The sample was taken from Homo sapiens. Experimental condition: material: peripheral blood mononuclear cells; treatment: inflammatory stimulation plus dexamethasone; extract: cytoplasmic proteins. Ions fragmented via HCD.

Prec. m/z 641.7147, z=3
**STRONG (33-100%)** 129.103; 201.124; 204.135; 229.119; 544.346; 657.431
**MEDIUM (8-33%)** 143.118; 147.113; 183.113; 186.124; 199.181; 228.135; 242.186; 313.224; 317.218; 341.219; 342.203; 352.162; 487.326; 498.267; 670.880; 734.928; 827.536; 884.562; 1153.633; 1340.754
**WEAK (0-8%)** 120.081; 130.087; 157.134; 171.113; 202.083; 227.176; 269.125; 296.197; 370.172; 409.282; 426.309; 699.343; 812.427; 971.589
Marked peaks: 147.113: y_1; 204.135: y_2; 317.218: y_3; 487.326: y_5; 544.346: y_6; 657.431: y_7; 827.536: y_9; 884.562: y_10; 971.589: y_11; 1340.754: y_16; 670.880: y_16²⁺; 734.928: y_17²⁺; 229.119: b_2; 342.203: b_3; 1153.633: b_13; 129.103: y_1-H2O; 130.087: y_1-NH3; 186.124: y_2-H2O; 201.124: a_2; 143.118: int. GL-CO; 171.113: int. GL; 199.181: int. IL-CO; 202.083: int. SGG; 227.176: int. IL; 228.135: int. GGL; 242.186: int. LK; 269.125: int. PGGG; 341.219: int. GGLL; 370.172: int. PGGGT
Rank 1: LDILKPGGGTSGGLLGGLLGK
Confidence: very high
Modified residues: none; Elemental formula: C86H151N23O26; Source protein: BPI fold-containing family A member 1 (BPIFA1, Q9NP55); Measured neutral mass: 1922.122 Da